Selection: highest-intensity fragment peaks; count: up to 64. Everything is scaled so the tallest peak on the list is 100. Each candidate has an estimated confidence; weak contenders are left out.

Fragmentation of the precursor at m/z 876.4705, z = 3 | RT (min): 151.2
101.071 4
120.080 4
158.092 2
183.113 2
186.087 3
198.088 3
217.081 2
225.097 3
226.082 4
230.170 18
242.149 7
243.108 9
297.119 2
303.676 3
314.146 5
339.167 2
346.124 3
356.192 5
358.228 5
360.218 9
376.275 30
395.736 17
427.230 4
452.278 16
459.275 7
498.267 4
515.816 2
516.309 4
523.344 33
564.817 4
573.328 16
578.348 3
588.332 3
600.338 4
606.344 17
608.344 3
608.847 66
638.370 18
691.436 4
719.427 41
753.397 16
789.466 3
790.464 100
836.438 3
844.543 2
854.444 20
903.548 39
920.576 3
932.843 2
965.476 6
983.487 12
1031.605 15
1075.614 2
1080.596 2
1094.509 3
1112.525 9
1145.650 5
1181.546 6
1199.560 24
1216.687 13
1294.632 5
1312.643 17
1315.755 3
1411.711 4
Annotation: y1 +K(tmt) = 376.28, y2 +F = 523.34, y3 +D = 638.37, y4 +D = 753.40, y5 +T = 854.44, y6 +E = 983.49, y7 +E = 1112.53, y8 +S = 1199.56, y9 +L = 1312.64, y10 +V = 1411.71, b1 +(tmt)-Q = 358.23, b2 +T = 459.28, b3 +F = 606.34, b4 +L = 719.43, b5 +A = 790.46, b6 +L = 903.55, b7 +Q = 1031.61, b8 +N = 1145.65, b9 +A = 1216.69, b10 +V = 1315.76, y5-H2O = 836.44, y6-H2O = 965.48, y7-H2O = 1094.51, y8-H2O = 1181.55, y9-H2O = 1294.63, b3-H2O = 588.33, a3 = 578.35, a4 = 691.44, int. NA-CO = 158.09, int. NA = 186.09, int. SE = 217.08, int. LQ = 242.15, int. QN = 243.11, int. QNA = 314.15, int. SEE = 346.12, int. LQN = 356.19, int. ALQN = 427.23, immonium Q = 101.07, immonium F = 120.08, cleaved tag = 230.17
Peptide matches: {"(tmt)-QTFLALQNAVLSEETDDFK(tmt)": "almost certain, 99%"}
Modified residues: a TMT 6/10/11-plex tag on the N-terminus and a TMT 6/10/11-plex tag on K19
Molecular formula: C112[13C]8H189N25[15N]2O38
Precursor mass error: +0.0 ppm
Species: Felis catus
Order not shown by the fragments: none

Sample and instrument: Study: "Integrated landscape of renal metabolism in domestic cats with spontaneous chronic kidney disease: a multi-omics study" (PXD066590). This sample is of Felis catus origin. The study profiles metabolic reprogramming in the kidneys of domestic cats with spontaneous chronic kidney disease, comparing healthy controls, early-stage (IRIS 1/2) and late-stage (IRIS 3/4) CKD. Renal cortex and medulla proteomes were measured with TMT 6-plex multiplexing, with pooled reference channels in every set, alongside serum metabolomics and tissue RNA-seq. Experimental condition: material: kidney medulla. Enzymatic digestion was performed using trypsin. Instrument = Orbitrap Fusion Lumos.